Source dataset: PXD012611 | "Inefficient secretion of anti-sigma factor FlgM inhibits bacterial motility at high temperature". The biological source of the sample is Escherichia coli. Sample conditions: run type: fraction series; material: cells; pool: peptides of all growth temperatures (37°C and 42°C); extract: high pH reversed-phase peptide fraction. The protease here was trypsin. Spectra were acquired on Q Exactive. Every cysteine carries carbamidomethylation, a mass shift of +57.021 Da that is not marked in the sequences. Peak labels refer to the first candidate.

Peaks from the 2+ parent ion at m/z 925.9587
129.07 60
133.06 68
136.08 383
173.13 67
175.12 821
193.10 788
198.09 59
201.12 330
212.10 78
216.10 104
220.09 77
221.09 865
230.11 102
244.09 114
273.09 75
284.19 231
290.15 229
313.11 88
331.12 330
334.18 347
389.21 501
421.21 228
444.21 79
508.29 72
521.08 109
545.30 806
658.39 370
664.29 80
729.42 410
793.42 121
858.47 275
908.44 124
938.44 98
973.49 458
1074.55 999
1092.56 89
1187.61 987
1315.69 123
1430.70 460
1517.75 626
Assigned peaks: 136.08 -> Y immonium, 173.13 -> internal IS-CO, 175.12 -> y(1), 193.10 -> a(2), 201.12 -> internal IS, 216.10 -> internal DQ-CO, 221.09 -> b(2), 244.09 -> internal DQ, 290.15 -> y(2), 313.11 -> internal SDQ-H2O, 331.12 -> internal SDQ, 334.18 -> b(3), 389.21 -> y(3), 421.21 -> b(4), 444.21 -> internal ISDQ, 545.30 -> y(5), 658.39 -> y(6), 664.29 -> b(6), 729.42 -> y(7), 858.47 -> y(8), 973.49 -> y(9), 1074.55 -> y(10), 1187.61 -> y(11), 1315.69 -> y(12), 1430.70 -> y(13), 1517.75 -> y(14)
Likeliest peptide: GYISDQLTDEAIGVVDR
ID confidence: high, 99%
Lower-ranked matches: -
Modified residues: none; Explained intensity: 89%; Bonds covered: 14 of 16; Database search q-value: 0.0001; Protein match: Uncharacterized sulfatase YdeN (ydeN, P77318); Location: 252-268; Precursor neutral mass: 1849.903 Da